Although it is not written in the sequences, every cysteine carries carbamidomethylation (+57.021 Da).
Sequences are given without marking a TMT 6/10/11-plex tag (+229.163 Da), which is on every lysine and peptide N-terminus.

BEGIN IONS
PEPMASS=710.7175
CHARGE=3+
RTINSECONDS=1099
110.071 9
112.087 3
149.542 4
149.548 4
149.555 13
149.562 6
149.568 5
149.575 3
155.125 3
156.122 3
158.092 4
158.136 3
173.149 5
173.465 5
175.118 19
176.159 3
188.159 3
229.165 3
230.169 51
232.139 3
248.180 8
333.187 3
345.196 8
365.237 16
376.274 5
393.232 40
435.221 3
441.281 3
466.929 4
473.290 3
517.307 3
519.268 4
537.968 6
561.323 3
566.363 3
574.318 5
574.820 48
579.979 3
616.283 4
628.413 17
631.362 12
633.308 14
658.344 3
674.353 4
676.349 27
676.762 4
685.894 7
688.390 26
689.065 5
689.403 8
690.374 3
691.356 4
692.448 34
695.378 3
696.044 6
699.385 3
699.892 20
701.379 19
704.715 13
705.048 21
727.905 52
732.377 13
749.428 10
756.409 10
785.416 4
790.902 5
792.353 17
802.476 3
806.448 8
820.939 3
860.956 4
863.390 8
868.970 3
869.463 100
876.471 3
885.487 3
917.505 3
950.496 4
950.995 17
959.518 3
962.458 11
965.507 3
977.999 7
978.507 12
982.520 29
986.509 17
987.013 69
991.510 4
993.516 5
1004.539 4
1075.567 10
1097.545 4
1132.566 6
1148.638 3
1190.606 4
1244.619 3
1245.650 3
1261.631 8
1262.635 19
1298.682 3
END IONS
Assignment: YPADKDIHVNWTGR
How sure: 99%
Elemental formula: C91[13C]8H150N24[15N]2O26
Precursor error: -5.5 ppm
Protein match: 6-phosphogluconate dehydrogenase, decarboxylating (CTHT_0060270, G0SEZ8)
Location: 504-517
Neutral mass: 2129.131 Da
Stretches of unproven order: none
Labelled peaks: 175.12 y1 +R; 232.14 y2 +G; 333.19 y3 +T; 519.27 y4 +W; 633.31 y5 +N; 732.38 y6 +V; 435.22 y7²⁺ +H; 982.52 y8 +I; 1097.55 y9 +D; 727.91 y10²⁺ +K; 785.42 y11²⁺ +D; 820.94 y12²⁺ +A; 869.46 y13²⁺ +P; 579.98 y13³⁺; 393.23 b1 +Y; 561.32 b3 +PA; 676.35 b4 +D; 517.31 b5²⁺ +K; 1148.64 b6 +D; 574.82 b6²⁺; 631.36 b7²⁺ +I; 699.89 b8²⁺ +H; 749.43 b9²⁺ +V; 806.45 b10²⁺ +N; 158.09 y1-NH3; 616.28 y5-NH3; 860.96 y13-NH3²⁺; 658.34 b4-H2O; 365.24 a1; 704.72 precursor-H2O³⁺; 705.05 precursor-NH3³⁺; 473.29 DK internal; 756.41 PADKD internal; 110.07 H immonium; 112.09 R-NH3 immonium; 230.17 intact tag

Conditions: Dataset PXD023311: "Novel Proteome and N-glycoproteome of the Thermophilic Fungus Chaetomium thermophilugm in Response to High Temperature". The sample analysed here came from Thermochaetoides thermophila. Digestion protease: trypsin. The spectra come from Q Exactive Plus, and fragmentation was by HCD.